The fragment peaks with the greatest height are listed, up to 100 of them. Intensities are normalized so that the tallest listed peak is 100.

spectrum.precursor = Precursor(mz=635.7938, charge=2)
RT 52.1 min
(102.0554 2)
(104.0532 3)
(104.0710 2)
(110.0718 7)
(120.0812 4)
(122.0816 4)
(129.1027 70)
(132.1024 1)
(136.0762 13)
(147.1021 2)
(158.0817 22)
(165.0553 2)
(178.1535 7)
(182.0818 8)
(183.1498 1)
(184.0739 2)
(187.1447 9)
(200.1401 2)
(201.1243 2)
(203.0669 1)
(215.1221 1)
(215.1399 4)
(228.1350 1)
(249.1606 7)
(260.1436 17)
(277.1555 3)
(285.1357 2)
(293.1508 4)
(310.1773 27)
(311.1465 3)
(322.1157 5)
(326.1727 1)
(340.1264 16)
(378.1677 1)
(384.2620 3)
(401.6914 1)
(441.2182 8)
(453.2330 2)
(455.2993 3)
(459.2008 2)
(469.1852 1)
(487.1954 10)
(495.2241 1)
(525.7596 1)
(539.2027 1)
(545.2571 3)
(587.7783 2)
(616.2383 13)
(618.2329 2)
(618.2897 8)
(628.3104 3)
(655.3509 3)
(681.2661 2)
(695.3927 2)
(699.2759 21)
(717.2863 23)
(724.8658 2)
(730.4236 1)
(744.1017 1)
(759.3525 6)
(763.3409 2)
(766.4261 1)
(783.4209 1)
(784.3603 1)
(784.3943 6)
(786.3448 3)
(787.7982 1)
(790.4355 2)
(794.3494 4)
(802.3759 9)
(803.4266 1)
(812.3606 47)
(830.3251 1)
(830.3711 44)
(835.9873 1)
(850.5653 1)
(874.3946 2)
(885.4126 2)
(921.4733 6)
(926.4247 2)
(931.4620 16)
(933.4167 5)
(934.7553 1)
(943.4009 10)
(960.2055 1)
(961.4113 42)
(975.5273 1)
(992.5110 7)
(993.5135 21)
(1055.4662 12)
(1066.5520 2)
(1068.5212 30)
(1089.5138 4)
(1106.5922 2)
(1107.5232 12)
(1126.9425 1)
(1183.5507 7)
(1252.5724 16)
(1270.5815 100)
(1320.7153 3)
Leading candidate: SDHFETIMKY, probability 99%
Modified residues: none
Chemical formula: C57H83N13O18S
Theoretical neutral mass: 1269.5700 Da
Error: +2.4 ppm
Cleavages seen: 9 of 9
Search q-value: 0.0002
Protein: Bifunctional glutamate/proline--tRNA ligase (EPRS1, P07814)
Protein positions: 270-279
Annotation: 102.0554 is immonium E, 104.0532 is immonium M, 110.0718 is immonium H, 120.0812 is immonium F, 136.0762 is immonium Y, 182.0818 is y1, 187.1447 is int TI-CO, 203.0669 is b2, 215.1399 is int TI, 260.1436 is int MK, 285.1357 is int HF, 293.1508 is y2-NH3, 310.1773 is y2, 322.1157 is b3-H2O, 340.1264 is b3, 378.1677 is int FET, 441.2182 is y3, 459.2008 is a4, 469.1852 is b4-H2O, 487.1954 is b4, 525.7596 is y8-H2O²⁺, 545.2571 is b9²⁺, 616.2383 is b5, 655.3509 is y5, 699.2759 is b6-H2O, 717.2863 is b6, 784.3943 is y6, 802.3759 is a7, 812.3606 is b7-H2O, 830.3711 is b7, 931.4620 is y7, 933.4167 is a8, 943.4009 is b8-H2O, 961.4113 is b8, 1068.5212 is y8, 1089.5138 is b9, 1183.5507 is y9, 1270.5815 is precursor

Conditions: The sample was obtained from Homo sapiens. The sample: strain: HCT116; material: colon cancer cells. Peptides analyzed as is, no protease digest. Measured on Orbitrap Fusion Lumos.